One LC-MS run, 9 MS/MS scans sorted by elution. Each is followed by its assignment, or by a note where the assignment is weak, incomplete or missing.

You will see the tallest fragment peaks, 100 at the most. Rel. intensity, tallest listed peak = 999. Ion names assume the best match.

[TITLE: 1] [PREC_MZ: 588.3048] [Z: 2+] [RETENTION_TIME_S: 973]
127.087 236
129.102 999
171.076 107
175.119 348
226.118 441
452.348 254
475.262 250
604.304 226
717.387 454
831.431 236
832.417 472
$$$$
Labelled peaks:
y1 +R	175.119
y4 +TAQ	475.262
y5 +Q[+0.9840]	604.304
y6 +L	717.387
y7 +D	832.417
Putative peptide: TNKDLQ[+0.9840]TAQR [fairly high]; else TNKDLQTAQ[+0.9840]R [very low]
Protein match: Complement C3 (C3, A0A9L0RG95)

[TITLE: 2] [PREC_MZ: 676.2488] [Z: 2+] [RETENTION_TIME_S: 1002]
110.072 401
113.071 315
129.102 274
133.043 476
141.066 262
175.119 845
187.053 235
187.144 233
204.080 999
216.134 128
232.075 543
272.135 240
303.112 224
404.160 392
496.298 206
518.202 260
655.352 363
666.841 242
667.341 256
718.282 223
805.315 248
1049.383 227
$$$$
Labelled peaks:
y3 +C[+57.0215]D[-18.0106]K	404.160
y4 +N	518.202
y6 +AE	718.282
y7 +S	805.315
y9 +DE	1049.383
b2 +C[+57.0215]A	232.075
b3 +A	303.112
y1-H2O	129.102
a1	133.043
a2	204.080
Putative peptide: C[+57.0215]AADESAENC[+57.0215]D[-18.0106]K [fairly high]
Protein match: Albumin (ALB, P35747)

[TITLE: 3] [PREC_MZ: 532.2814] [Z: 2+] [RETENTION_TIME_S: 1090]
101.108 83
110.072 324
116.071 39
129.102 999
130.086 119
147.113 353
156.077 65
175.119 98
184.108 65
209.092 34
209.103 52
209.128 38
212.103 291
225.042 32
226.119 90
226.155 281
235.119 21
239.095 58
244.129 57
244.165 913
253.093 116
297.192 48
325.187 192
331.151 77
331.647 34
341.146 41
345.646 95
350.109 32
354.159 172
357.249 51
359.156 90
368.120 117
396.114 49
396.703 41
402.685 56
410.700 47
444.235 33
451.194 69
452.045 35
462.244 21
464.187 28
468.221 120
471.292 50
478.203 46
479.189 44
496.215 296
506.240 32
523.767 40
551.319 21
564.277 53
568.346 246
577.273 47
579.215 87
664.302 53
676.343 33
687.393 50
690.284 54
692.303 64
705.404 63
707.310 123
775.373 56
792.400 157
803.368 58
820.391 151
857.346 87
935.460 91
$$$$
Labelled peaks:
y1 +K	147.113
y2 +P	244.165
y3 +L	357.249
y4 +N	471.292
y5 +P	568.346
y6 +H	705.404
y8 +DD	935.460
b2 +KD	244.129
b3 +D	359.156
b4 +H	496.215
b6 +PN	707.310
b6++	354.159
b7 +L	820.391
b7++	410.700
y1-H2O	129.102
y1-NH3	130.086
y2-H2O	226.155
y5-NH3	551.319
b2-H2O	226.119
b3-H2O	341.146
b4-H2O	478.203
b4-NH3	479.189
b6-NH3	690.284
b6-NH3++	345.646
b7-NH3	803.368
a1	101.108
a4	468.221
a7	792.400
p-NH3++	523.767
PN-CO internal	184.108
PN internal	212.103
HP internal	235.119
DH internal	253.093
PNL internal	325.187
DDH internal	368.120
HPNL internal	462.244
DHPN internal	464.187
imm H	110.072
Putative peptide: KDDHPNLPK [high]

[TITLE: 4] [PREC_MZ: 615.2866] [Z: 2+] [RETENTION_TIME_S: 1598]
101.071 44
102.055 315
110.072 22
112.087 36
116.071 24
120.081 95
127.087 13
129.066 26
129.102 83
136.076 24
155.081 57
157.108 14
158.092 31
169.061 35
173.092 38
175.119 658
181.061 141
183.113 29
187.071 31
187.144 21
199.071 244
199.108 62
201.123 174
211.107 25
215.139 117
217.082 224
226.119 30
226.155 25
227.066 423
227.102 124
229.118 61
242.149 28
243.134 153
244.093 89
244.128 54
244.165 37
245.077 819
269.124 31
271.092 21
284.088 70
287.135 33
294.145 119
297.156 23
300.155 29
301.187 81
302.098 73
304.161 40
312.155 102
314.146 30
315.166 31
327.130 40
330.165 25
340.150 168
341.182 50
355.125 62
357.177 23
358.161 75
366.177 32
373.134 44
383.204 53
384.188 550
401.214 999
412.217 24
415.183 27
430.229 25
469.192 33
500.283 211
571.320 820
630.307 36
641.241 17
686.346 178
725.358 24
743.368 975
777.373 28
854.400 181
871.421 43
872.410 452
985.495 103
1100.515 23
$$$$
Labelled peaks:
y1 +R	175.119
y2 +E	304.161
y3 +P	401.214
y4 +V	500.283
y5 +A	571.320
y6 +D	686.346
y7 +G	743.368
y8 +Q[+0.9840]	872.410
y9 +L	985.495
y10 +D	1100.515
b2 +ED	245.077
b3 +L	358.161
y1-H2O	157.108
y1-NH3	158.092
y2-NH3	287.135
y3-H2O	383.204
y3-NH3	384.188
y7-H2O	725.358
y8-H2O	854.400
b2-H2O	227.066
b3-H2O	340.150
b4-H2O	469.192
b6-H2O	641.241
a1	102.055
a2	217.082
a3	330.165
Q[+0.9840]G internal	187.071
PE-CO internal	199.108
DL-CO internal	201.123
LQ[+0.9840]-CO internal	215.139
PE internal	227.102
DL internal	229.118
LQ[+0.9840] internal	243.134
GDA internal	244.093
LQ[+0.9840]G internal	300.155
Q[+0.9840]GD internal	302.098
Q[+0.9840]GDA internal	373.134
DLQ[+0.9840]G internal	415.183
imm R-NH3	112.087
Putative peptide: EDLQ[+0.9840]GDAVPER [high]

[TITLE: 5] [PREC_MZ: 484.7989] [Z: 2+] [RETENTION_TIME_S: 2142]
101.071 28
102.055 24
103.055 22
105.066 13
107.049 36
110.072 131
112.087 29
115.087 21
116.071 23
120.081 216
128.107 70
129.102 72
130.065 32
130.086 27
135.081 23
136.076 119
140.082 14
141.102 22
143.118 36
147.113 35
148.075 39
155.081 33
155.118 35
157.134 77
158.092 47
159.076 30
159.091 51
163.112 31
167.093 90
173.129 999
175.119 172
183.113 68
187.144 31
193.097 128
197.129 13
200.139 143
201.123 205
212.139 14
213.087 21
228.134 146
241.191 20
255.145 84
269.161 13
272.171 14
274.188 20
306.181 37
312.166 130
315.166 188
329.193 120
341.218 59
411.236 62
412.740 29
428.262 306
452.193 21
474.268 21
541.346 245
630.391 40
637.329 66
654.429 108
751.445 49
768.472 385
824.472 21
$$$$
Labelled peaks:
y1 +R	175.119
y2 +P	272.171
y3 +G	329.193
y4 +V	428.262
y5 +I	541.346
y6 +L	654.429
y7 +N	768.472
b2 +SI	201.123
b3 +N	315.166
y1-NH3	158.092
y2-NH3	255.145
y3-NH3	312.166
y4-NH3	411.236
y7-NH3	751.445
b2-H2O	183.113
a2	173.129
GP internal	155.081
IN-CO internal	200.139
IN internal	228.134
INL internal	341.218
imm R-NH3	112.087
Putative peptide: SINLIVGPR [high]
Protein match: Inter-alpha-trypsin inhibitor heavy chain H1 (ITIH1, A0A9L0S1S1)

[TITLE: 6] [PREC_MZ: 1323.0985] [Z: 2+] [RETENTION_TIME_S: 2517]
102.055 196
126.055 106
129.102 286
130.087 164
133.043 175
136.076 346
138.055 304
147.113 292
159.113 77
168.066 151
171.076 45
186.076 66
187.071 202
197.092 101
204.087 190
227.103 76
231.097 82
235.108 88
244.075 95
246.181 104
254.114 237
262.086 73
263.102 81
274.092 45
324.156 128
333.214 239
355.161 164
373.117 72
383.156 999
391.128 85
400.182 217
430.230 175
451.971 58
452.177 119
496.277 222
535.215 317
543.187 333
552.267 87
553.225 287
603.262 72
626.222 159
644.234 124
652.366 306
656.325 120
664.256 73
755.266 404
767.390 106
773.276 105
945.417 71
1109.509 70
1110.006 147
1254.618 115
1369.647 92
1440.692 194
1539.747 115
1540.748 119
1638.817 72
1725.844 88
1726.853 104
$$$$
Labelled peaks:
y1 +K	147.113
y2 +V	246.181
y3 +S	333.214
y4 +Y	496.277
y6 +GV	652.366
y7 +D	767.390
y11	1254.618
y12 +D	1369.647
y13 +A	1440.692
y14 +V	1539.747
y15 +V	1638.817
y16 +S	1725.844
b2 +VN[-17.0265]	197.092
b3 +G	254.114
b4 +E	383.156
b5 +C[+57.0215]	543.187
b6 +T	644.234
b7 +E	773.276
y1-H2O	129.102
y1-NH3	130.087
y10-NH3	1109.509
b6-H2O	626.222
b7-H2O	755.266
a4	355.161
GE internal	187.071
TE internal	231.097
FS internal	235.108
C[+57.0215]T-H2O internal	244.075
C[+57.0215]T internal	262.086
EC[+57.0215]T-H2O internal	373.117
EC[+57.0215]T internal	391.128
imm E	102.055
imm C(cam)	133.043
imm Y	136.076
y14 M+1	1540.748
y16 M+1	1726.853
Putative peptide: VN[-17.0265]GEC[+57.0215]TEFSVVADKTEEDGVYSVK [medium]

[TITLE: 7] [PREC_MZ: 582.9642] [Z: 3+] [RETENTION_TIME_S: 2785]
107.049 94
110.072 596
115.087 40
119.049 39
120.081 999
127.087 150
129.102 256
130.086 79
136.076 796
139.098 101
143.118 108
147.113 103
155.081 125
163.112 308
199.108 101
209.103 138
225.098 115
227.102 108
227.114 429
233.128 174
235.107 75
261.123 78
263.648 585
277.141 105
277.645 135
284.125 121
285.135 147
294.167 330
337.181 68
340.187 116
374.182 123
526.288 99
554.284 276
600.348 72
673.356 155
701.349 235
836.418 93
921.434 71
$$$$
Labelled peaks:
y2 +HA	227.114
y3 +F	374.182
y5 +LL	600.348
b2 +RH	294.167
b4 +PY	554.284
b4++	277.645
b5 +F	701.349
b7 +YG	921.434
y2-H2O	209.103
b2-NH3	277.141
a4	526.288
a5	673.356
GP-CO internal	127.087
GP internal	155.081
PE-CO internal	199.108
PE internal	227.102
PY-CO internal	233.128
PY internal	261.123
GPE internal	284.125
FH internal	285.135
PEL internal	340.187
imm H	110.072
imm F	120.081
imm Y	136.076
Putative peptide: RHPYFYGPELLFHA [high]
Protein match: Albumin (ALB, P35747)

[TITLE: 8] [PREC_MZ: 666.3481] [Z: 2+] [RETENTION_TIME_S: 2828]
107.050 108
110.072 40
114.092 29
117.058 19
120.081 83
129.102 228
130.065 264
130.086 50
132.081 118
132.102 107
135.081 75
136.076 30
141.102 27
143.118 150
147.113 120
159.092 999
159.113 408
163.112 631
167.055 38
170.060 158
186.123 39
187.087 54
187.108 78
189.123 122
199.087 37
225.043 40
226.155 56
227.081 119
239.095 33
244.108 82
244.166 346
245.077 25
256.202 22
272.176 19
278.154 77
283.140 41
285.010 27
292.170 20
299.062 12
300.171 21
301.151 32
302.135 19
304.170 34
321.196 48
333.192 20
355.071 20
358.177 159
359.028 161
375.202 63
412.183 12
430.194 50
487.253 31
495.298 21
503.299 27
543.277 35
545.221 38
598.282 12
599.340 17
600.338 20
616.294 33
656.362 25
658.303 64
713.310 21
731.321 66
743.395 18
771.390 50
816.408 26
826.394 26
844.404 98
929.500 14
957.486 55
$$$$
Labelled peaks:
y1 +L	132.102
y2 +G	189.123
y3 +W	375.202
b2 +SV	187.108
b3 +D	302.135
b5 +GK	487.253
b6 +E	616.294
b7 +D	731.321
b8 +L	844.404
b9 +I	957.486
y1-H2O	114.092
b6-H2O	598.282
b7-H2O	713.310
b8-H2O	826.394
a2	159.113
a8	816.408
a9	929.500
DGK internal	301.151
DGKE internal	430.194
imm W	159.092
Putative peptide: SVDGKEDLIWGL [high]

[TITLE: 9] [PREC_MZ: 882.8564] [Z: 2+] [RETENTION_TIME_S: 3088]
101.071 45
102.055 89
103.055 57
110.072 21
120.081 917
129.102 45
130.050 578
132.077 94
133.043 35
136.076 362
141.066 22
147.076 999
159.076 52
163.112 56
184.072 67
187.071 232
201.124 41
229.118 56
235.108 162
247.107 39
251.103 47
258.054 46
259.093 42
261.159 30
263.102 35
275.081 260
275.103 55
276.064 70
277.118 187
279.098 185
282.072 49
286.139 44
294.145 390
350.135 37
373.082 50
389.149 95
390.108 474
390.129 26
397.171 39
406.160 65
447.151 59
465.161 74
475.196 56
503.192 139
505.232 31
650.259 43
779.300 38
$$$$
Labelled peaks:
y1 +Q	147.076
y2 +F	294.145
b2 +NC[+57.0215]	275.081
b3 +D	390.108
b4 +L	503.192
b5 +F	650.259
b6 +E	779.300
y1-NH3	130.050
y2-NH3	277.118
b2-NH3	258.054
b3-NH3	373.082
a4	475.196
GE-CO internal	159.076
GE internal	187.071
DL-CO internal	201.124
DL internal	229.118
DF-CO internal	235.108
YD-CO internal	251.103
EE internal	259.093
LF internal	261.159
DF internal	263.102
C[+57.0215]D internal	276.064
YD internal	279.098
EVG internal	286.139
GEY internal	350.135
C[+57.0215]DL internal	389.149
FEE internal	406.160
GEYD internal	465.161
DLFE internal	505.232
imm Q	101.071
imm E	102.055
imm F	120.081
imm C(cam)	133.043
imm Y	136.076
Putative peptide: NC[+57.0215]DLFEEVGEYDFQ [high]
Protein match: Albumin (ALB, P35747)

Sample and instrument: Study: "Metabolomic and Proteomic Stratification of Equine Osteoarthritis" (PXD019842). Taxon: Equus caballus. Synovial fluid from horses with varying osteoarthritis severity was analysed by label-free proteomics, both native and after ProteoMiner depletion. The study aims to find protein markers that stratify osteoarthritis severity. Sample conditions: material: synovial fluid; extract: native (no depletion). The sample was digested using trypsin. Acquisition instrument: Q Exactive.